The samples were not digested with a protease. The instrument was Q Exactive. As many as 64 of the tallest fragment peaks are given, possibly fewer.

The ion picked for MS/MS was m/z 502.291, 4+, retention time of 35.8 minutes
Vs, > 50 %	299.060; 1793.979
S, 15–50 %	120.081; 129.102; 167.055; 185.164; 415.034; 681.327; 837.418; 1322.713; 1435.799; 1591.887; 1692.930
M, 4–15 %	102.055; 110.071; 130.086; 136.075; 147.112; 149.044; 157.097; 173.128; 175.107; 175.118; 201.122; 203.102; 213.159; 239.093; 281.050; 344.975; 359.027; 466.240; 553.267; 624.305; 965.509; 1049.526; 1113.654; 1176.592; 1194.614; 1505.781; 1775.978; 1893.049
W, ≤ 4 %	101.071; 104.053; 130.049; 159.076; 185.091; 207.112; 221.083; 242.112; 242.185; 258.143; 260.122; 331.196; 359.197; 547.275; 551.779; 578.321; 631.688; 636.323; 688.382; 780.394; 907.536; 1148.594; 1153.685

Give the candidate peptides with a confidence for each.
1. LVTTGVLKQTKGVGASGSFR, 99%

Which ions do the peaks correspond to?
- 1793.979: y18
- 1591.887: y16
- 129.102: internal GV-CO
- 185.164: a2
- 1692.930: y17
- 681.327: y7
- 837.418: y9
- 1435.799: y14
- 120.081: immonium F
- 1322.713: y13
- 1893.049: y19
- 1775.978: y18-H2O
- 213.159: b2
- 553.267: y5
- 1194.614: y12
- 203.102: internal TT
- 173.128: internal VT-CO
- 1049.526: y11-NH3
- 201.122: internal VT
- 157.097: internal GV
- 175.107: internal TT-CO
- 965.509: y10
- 624.305: y6
- 466.240: y4
- 175.118: y1
- 780.394: y8
- 185.091: internal TT-H2O
- 242.185: internal LK
- 242.112: internal TTG-H2O
- 101.071: immonium Q
- 159.076: internal TG
- 258.143: internal TGV
- 260.122: internal TTG
- 631.688: y19+++

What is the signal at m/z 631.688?
Identity of m/z 631.688: y19+++ - the last 19 residues (VTTGVLKQTKGVGASGSFR), charge 3+.

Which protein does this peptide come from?
Histone H1.0 (H1-0, P10922), residues 75 to 94; it is shared, with other genes numbering 1.